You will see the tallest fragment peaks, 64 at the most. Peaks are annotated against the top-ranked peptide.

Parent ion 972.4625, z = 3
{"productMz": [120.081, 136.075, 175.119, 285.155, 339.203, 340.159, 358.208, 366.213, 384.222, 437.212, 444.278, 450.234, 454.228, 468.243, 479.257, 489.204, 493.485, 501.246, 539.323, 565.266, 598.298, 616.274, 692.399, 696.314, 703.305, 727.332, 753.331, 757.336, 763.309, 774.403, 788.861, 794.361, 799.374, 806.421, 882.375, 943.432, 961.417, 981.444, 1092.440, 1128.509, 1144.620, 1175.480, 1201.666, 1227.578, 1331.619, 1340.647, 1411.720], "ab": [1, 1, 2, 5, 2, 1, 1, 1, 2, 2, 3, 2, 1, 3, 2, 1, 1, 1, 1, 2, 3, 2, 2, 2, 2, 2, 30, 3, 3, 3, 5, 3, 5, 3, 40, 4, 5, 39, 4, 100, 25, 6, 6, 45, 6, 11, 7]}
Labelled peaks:
y1 +R: 175.119
y3 +FD: 437.212
y4 +Q: 565.266
y5 +M: 696.314
y6 +G: 753.331
y7 +E: 882.375
y8 +V: 981.444
y9 +F: 1128.509
y10 +V: 1227.578
y11 +L: 1340.647
b5: 468.243
b5-H2O: 450.234
imm(F): 120.081
Peptide: (pyro)-QGVVTM(ox)EESKTAEDALVFVEGMQFDR
Reliability: very likely
Other contenders: none
Molecular formula: C125H195N31O45S2; Precursor error: +10.0 ppm; Explained intensity: 70%; Bond coverage: 11 of 25; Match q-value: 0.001; Protein match: Uncharacterized protein (PPAR00522_LOCUS17685, A0A7S0VJG3); Protein positions: 207-232

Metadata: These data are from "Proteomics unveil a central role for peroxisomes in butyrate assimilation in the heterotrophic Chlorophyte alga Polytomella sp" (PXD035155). This sample is of Polytomella sp. SAG 198.80 origin. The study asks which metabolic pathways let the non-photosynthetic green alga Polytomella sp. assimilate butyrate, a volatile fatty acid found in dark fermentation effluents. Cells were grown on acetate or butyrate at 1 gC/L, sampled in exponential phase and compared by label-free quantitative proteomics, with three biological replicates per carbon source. Sample details: strain: SAG 198.80; material: cells; medium: HBP medium with butyrate (1 gC/L); time: exponential growth phase. The digest was prepared with trypsin. MS instrument: Q Exactive HF.